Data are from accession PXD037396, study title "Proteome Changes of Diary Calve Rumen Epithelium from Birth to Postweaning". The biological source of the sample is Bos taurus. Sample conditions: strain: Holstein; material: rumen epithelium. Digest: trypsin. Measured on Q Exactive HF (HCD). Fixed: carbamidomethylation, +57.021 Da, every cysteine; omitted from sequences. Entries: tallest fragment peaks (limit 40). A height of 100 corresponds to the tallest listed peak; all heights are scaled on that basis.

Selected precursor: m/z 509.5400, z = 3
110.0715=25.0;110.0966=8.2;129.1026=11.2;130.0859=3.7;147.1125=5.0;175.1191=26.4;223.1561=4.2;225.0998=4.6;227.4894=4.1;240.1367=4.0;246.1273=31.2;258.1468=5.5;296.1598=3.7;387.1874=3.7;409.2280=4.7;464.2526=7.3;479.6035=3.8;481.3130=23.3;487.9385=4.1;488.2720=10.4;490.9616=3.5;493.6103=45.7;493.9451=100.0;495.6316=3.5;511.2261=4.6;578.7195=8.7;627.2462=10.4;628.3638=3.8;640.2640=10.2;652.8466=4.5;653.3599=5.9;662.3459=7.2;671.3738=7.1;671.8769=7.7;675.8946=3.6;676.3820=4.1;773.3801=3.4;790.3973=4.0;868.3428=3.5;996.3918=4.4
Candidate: CIPCQCHGHSDR (90%)
Molecular formula: C58H91N23O20S3; Calculated monoisotopic mass: 1525.5973 Da; Precursor error: +0.6 ppm; Share of listed intensity explained: 24%; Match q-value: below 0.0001; Order taken from the database: C1-I2, C4-Q5, C6-D11
Fragment annotation: 110.07 [imm. H], 175.12 [y1], 246.13 [a2], 578.72 [y9++], 627.25 [y10++], 868.34 [y7]